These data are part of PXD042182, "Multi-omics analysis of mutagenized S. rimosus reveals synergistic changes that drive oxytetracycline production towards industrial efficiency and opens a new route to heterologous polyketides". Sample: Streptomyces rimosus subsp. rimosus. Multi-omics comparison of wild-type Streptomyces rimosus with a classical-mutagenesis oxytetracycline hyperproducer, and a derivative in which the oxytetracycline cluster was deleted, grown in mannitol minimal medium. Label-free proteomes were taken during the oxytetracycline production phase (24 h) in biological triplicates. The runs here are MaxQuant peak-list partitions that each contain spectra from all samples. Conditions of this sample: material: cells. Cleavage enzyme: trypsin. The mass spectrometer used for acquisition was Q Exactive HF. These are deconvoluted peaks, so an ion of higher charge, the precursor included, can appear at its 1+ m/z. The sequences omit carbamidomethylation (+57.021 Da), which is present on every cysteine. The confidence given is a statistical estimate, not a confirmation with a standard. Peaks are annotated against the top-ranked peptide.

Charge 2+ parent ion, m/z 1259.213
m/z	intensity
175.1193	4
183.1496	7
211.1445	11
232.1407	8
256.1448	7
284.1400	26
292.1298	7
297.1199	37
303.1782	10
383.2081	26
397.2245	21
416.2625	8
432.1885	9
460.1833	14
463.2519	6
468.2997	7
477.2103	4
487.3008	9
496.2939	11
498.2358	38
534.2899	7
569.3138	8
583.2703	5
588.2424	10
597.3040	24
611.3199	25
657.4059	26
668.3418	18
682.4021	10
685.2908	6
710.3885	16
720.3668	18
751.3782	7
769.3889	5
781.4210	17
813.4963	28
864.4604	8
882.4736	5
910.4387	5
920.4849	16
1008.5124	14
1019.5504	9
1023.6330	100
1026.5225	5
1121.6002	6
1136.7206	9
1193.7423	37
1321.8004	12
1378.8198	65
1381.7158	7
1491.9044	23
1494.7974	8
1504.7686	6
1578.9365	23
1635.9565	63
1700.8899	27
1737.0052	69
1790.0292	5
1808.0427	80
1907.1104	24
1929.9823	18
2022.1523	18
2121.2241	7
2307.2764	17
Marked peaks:
* 175.1193 = y1
* 232.1407 = y2
* 303.1782 = y3
* 416.2625 = y4
* 487.3008 = y5
* 657.4059 = y7
* 813.4963 = y9
* 1023.6330 = y11
* 1136.7206 = y12
* 1193.7423 = y13
* 1321.8004 = y14
* 1378.8198 = y15
* 1491.9044 = y16
* 1578.9365 = y17
* 1635.9565 = y18
* 1737.0052 = y19
* 1808.0427 = y20
* 1907.1104 = y21
* 2022.1523 = y22
* 2121.2241 = y23
* 2307.2764 = y24
* 211.1445 = b2
* 397.2245 = b3
* 496.2939 = b4
* 611.3199 = b5
* 710.3885 = b6
* 781.4210 = b7
* 882.4736 = b8
* 1026.5225 = b10
* 1381.7158 = b14
* 1494.7974 = b15
* 1790.0292 = y20-H2O
* 864.4604 = b8-H2O
* 1008.5124 = b10-H2O
* 1121.6002 = b11-H2O
* 183.1496 = a2
* 468.2997 = a4
* 256.1448 = internal PW-CO
* 284.1400 = internal PW
* 383.2081 = internal PWV
* 498.2358 = internal PWVD
* 597.3040 = internal PWVDV
* 668.3418 = internal PWVDVA
Rank 1: IPWVDVATGSLGQGLPIGVGLALAGR 0.99
Explained intensity: 80%
Backbone bonds with an ion: 21 of 25
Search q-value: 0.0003
Stretches of unproven order: I1-P2, P16-I17, G18-V19, G20-L21